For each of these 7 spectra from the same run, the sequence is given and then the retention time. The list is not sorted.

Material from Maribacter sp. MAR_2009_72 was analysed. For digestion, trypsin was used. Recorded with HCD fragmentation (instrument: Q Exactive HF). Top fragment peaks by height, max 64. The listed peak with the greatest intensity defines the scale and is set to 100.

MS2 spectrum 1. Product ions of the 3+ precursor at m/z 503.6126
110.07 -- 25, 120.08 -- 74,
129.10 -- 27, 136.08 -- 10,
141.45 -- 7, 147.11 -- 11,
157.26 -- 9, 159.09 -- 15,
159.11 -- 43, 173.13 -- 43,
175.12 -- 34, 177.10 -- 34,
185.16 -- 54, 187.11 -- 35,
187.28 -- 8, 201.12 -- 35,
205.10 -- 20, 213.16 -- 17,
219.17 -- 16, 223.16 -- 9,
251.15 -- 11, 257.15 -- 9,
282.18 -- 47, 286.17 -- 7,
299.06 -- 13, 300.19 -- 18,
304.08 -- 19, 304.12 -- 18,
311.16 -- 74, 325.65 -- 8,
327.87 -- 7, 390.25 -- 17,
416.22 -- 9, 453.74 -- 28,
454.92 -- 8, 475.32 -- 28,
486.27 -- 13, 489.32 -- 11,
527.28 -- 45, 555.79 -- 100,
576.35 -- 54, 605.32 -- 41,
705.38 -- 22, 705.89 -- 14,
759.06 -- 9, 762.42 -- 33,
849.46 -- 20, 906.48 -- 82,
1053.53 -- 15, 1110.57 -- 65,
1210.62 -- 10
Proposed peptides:
  VSLVGFGSWSVSKR, firm
Peak assignments:
ion	m/z
y1	175.12
y3	390.25
y4	489.32
y5	576.35
y6	762.42
y7	849.46
y8	906.48
y8^2	453.74
y9	1053.53
y9^2	527.28
y10	1110.57
y10^2	555.79
y11^2	605.32
y13^2	705.38
b2	187.11
b3	300.19
y7-18^2	416.22
b3-18	282.18
a2	159.11
internal SL-28	173.13
internal GF-28	177.10
internal LV-28	185.16
internal SL	201.12
internal GF	205.10
internal LV	213.16
F immonium	120.08
W immonium	159.09
Recorded at 87.2 min

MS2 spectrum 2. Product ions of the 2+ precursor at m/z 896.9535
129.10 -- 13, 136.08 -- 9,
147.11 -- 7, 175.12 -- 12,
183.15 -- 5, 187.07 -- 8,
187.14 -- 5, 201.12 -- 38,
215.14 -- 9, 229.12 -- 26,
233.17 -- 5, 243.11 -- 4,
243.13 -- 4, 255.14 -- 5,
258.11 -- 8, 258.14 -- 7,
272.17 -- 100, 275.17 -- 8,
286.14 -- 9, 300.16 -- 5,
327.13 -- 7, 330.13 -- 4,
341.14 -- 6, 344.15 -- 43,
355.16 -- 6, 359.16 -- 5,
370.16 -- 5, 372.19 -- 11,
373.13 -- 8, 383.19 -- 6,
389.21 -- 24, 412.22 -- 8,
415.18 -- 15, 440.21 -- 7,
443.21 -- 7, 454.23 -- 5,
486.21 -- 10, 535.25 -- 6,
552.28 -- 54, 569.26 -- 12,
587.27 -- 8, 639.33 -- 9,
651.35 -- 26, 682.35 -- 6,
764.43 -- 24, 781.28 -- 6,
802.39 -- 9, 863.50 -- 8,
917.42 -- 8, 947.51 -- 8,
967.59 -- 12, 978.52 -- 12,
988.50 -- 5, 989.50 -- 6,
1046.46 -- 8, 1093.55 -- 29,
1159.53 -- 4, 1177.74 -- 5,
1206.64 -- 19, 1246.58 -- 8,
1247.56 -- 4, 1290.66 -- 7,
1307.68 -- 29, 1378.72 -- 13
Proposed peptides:
  DLDAATLDDVLVYNQK, firm
Peak assignments:
ion	m/z
y1	147.11
y2	275.17
y3	389.21
y4	552.28
y5	651.35
y6	764.43
y7	863.50
y8	978.52
y9	1093.55
y10	1206.64
y11	1307.68
y12	1378.72
b2	229.12
b3	344.15
b4	415.18
b6	587.27
y1-18	129.10
y2-17	258.14
y3-17	372.19
y4-17	535.25
y11-17	1290.66
b6-18	569.26
b7-18	682.35
a2	201.12
internal DA	187.07
internal TL-28	187.14
internal TL	215.14
internal NQ	243.11
internal DAA	258.11
internal LDA	300.16
internal DAAT	359.16
internal LDDV	443.21
Y immonium	136.08
Recorded at 73.8 min

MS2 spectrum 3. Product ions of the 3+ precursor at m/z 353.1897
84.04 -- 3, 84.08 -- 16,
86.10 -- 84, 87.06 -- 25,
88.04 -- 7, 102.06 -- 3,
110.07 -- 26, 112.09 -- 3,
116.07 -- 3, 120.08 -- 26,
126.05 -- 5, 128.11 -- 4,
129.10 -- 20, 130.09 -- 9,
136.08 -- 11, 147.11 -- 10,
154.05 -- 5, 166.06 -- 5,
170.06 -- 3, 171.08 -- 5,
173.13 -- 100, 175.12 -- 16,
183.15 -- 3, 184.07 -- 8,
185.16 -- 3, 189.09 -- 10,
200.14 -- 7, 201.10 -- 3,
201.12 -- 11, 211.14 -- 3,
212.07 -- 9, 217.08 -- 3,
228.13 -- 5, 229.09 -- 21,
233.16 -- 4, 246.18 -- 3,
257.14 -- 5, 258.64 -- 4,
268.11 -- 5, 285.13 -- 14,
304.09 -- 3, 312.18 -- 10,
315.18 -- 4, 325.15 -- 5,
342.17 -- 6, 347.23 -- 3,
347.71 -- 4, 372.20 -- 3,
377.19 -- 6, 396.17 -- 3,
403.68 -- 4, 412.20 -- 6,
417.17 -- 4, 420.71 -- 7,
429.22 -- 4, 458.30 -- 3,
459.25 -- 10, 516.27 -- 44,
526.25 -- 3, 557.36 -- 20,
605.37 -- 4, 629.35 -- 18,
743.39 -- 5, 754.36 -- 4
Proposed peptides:
  SLNNLGFHR, firm
Peak assignments:
ion	m/z
y1	175.12
y2	312.18
y3	459.25
y4	516.27
y4^2	258.64
y5	629.35
y5^2	315.18
y6	743.39
y6^2	372.20
y7^2	429.22
b2	201.12
y7-17^2	420.71
a2	173.13
internal LN-28	200.14
internal LN	228.13
internal NN	229.09
internal FH-28	257.14
internal FH	285.13
internal LNN	342.17
L/I immonium	86.10
N immonium	87.06
H immonium	110.07
R-17 immonium	112.09
F immonium	120.08
Recorded at 30.1 min

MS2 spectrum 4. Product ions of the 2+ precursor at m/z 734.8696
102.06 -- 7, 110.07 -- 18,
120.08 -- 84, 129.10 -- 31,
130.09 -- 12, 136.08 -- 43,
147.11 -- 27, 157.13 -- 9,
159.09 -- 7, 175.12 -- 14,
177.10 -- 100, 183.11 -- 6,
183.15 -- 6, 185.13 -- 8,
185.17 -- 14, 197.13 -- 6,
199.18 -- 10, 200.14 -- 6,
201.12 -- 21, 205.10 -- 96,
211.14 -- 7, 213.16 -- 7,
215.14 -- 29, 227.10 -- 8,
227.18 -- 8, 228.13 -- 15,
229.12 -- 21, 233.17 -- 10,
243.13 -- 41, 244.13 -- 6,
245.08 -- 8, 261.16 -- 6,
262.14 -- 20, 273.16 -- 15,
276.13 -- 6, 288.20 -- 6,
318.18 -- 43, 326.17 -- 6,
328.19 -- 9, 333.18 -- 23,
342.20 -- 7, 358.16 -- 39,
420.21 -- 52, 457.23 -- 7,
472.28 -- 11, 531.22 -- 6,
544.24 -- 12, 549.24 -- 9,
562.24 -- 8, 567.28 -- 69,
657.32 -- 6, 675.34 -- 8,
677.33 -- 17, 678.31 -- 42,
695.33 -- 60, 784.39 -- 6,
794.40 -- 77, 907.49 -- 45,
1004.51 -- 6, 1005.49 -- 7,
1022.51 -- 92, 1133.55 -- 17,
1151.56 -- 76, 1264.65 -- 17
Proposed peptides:
  GFLEDLVQFSADK, firm
Peak assignments:
ion	m/z
y1	147.11
y2	262.14
y3	333.18
y4	420.21
y5	567.28
y6	695.33
y7	794.40
y8	907.49
y9	1022.51
y10	1151.56
y11	1264.65
b2	205.10
b3	318.18
b6	675.34
y1-18	129.10
y1-17	130.09
y2-18	244.13
y6-18	677.33
y6-17	678.31
y9-18	1004.51
y9-17	1005.49
y10-18	1133.55
b5-18	544.24
b6-18	657.32
a2	177.10
internal LV-28	185.17
internal VQ-28	200.14
internal DL-28	201.12
internal LV	213.16
internal LE-28	215.14
internal VQ	228.13
internal DL	229.12
internal FL-28	233.17
internal LE	243.13
internal ED	245.08
internal FL	261.16
internal QF	276.13
internal DLV	328.19
internal LED	358.16
internal EDLV	457.23
E immonium	102.06
F immonium	120.08
Recorded at 80.4 min

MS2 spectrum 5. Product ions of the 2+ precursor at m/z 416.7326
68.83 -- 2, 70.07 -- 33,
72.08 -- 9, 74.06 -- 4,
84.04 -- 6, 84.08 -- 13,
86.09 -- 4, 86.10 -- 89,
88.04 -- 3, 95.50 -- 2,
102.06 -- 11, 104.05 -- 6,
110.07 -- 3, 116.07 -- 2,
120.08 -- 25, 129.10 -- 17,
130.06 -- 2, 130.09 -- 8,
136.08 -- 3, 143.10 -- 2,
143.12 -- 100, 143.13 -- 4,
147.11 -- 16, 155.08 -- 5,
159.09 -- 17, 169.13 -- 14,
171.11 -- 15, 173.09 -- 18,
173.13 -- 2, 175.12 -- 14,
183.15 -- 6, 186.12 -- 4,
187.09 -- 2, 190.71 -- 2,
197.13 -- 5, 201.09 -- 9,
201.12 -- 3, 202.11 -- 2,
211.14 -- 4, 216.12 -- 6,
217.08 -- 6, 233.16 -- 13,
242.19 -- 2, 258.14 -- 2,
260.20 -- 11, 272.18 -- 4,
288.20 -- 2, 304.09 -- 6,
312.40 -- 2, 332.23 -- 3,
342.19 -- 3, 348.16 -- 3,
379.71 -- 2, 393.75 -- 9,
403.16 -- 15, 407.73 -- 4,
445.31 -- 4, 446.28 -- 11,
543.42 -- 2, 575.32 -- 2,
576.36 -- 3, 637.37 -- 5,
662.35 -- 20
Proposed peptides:
  GLSEWLK, firm
Peak assignments:
ion	m/z
y1	147.11
y2	260.20
y3	446.28
y4	575.32
y5	662.35
b2	171.11
b3	258.14
y1-18	129.10
y1-17	130.09
y2-18	242.19
a2	143.12
p-18^2	407.73
internal LS-28	173.13
internal LS	201.12
internal SE	217.08
internal SEW	403.16
E-18 immonium	84.04
K-17 immonium	84.08
L/I immonium	86.10
E immonium	102.06
W immonium	159.09
Recorded at 51.6 min

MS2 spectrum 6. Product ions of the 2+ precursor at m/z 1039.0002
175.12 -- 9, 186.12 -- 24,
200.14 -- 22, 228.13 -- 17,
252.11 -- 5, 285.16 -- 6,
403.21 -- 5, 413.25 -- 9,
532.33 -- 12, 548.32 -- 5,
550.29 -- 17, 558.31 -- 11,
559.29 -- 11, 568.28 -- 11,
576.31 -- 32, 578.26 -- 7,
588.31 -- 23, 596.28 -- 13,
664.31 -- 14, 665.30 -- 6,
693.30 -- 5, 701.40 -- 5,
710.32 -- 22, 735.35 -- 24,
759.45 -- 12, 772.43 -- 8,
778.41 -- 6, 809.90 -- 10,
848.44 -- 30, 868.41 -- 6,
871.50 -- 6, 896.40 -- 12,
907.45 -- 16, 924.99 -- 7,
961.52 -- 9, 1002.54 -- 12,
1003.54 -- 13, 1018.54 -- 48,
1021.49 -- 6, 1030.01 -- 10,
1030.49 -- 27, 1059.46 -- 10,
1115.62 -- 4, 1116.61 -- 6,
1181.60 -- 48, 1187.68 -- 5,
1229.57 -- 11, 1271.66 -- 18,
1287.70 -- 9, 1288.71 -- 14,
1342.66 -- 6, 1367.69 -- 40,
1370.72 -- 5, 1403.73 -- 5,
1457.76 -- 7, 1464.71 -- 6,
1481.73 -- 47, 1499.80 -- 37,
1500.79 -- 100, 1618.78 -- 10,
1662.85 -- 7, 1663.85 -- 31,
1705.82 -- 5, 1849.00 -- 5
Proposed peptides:
  ASVNSHNWYGLLANFNNR, firm
Peak assignments:
ion	m/z
y1	175.12
y3	403.21
y5	664.31
y6	735.35
y7	848.44
y8	961.52
y9	1018.54
y10	1181.60
y11	1367.69
y12	1481.73
y13	1618.78
y13^2	809.90
y14	1705.82
b6	596.28
b7	710.32
b8	896.40
b9	1059.46
b11	1229.57
b12	1342.66
y12-17	1464.71
b7-17	693.30
a6	568.28
a8	868.41
p-17^2	1030.49
internal HN	252.11
Further peaks fit a co-eluting peptide: VYGGELSVGDEVVALPSQTR [z=2] - y5 588.31, y6 701.40, y7 772.43, y8 871.50, y12 1271.66, y13 1370.72, y14 1457.76
Recorded at 60.4 min

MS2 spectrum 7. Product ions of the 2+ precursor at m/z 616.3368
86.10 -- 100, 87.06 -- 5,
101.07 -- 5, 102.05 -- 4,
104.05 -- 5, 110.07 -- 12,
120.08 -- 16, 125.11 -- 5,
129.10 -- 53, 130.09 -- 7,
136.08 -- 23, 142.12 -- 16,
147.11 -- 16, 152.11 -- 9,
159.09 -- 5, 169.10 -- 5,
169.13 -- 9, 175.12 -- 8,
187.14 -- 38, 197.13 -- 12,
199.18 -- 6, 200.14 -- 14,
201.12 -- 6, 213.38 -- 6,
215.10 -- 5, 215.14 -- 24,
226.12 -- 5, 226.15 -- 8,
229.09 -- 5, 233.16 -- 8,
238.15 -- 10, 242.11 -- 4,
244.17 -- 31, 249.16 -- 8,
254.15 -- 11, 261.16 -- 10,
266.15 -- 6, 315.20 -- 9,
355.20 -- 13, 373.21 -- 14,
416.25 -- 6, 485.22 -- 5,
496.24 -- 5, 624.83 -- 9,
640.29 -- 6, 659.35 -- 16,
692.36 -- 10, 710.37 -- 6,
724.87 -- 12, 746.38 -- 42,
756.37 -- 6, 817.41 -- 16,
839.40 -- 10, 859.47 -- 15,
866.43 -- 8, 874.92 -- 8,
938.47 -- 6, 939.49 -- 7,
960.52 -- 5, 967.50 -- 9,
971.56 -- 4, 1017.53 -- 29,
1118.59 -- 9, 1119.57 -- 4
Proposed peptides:
  LTGTISGWTAPK, firm
Peak assignments:
ion	m/z
y1	147.11
y2	244.17
y3	315.20
y4	416.25
y6	659.35
y7	746.38
y8	859.47
y9	960.52
y10	1017.53
y11	1118.59
b2	215.14
b4	373.21
y1-18	129.10
y1-17	130.09
y2-18	226.15
b2-18	197.13
b3-18	254.15
b4-18	355.20
a2	187.14
internal AP	169.10
internal IS	201.12
L/I immonium	86.10
W immonium	159.09
Recorded at 43.4 min